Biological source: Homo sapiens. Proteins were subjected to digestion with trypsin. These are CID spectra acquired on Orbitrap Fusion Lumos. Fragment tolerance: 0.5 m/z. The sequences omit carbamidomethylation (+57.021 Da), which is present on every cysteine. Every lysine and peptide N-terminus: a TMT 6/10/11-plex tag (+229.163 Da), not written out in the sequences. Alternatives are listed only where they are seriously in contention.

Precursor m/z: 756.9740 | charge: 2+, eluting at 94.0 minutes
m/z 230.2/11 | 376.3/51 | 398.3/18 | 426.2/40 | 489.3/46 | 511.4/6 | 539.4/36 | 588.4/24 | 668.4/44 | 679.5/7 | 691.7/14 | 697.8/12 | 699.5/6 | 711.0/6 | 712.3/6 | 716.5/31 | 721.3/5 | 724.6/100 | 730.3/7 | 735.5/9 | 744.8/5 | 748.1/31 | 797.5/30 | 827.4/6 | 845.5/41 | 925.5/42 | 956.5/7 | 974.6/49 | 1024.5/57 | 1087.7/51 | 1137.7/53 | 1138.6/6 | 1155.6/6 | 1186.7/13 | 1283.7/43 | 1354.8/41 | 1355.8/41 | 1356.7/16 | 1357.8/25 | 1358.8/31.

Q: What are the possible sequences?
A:
  PVLEEQVIK (confidence 0.99)

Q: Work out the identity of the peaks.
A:
376.3 y1
489.3 y2
588.4 y3
716.5 y4
845.5 y5
974.6 y6
1087.7 y7
1186.7 y8
426.2 b2
539.4 b3
668.4 b4
797.5 b5
925.5 b6
1024.5 b7
1137.7 b8
699.5 y4-17
827.4 y5-18
956.5 y6-18
398.3 a2
511.4 a3
748.1 parent-18^2
1138.6 b8 isotope